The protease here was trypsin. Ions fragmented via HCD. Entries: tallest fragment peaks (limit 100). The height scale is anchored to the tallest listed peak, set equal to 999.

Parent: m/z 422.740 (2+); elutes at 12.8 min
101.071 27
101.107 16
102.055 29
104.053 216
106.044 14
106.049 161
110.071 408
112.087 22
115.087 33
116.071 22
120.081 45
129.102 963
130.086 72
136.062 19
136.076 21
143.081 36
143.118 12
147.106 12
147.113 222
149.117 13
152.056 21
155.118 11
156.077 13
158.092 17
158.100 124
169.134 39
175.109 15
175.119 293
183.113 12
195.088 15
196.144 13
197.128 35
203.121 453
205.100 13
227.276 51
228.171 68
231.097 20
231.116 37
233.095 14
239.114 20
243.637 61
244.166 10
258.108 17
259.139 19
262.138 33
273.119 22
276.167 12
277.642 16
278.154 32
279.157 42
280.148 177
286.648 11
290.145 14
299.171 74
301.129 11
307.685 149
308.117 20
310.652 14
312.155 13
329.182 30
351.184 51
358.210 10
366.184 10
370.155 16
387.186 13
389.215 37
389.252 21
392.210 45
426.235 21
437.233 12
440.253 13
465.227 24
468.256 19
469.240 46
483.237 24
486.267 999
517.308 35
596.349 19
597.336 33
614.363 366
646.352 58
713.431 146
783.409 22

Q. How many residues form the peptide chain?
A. Residue count: 7.

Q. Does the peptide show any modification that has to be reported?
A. No modification to report.

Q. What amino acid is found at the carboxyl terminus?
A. R, arginine.

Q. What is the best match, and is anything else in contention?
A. MVKPVDR
Assignment confidence: secure, 99%
Also possible: none close

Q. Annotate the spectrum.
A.
- 101.107: imm. K
- 104.053: imm. M
- 112.087: imm. R-NH3
- 158.092: y1-NH3
- 169.134: internal PV-CO
- 175.119: y1
- 197.128: internal PV
- 203.121: a2
- 228.171: internal VK
- 231.116: b2
- 243.637: y4^2
- 273.119: y2-NH3
- 290.145: y2
- 299.171: y5-NH3^2
- 307.685: y5^2
- 312.155: internal PVD
- 389.215: y3
- 440.253: internal KPVD
- 468.256: y4-H2O
- 469.240: y4-NH3
- 486.267: y4
- 596.349: y5-H2O
- 597.336: y5-NH3
- 614.363: y5
- 713.431: y6

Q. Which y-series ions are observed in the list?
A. y1, y2, y3, y4, y5 and y6.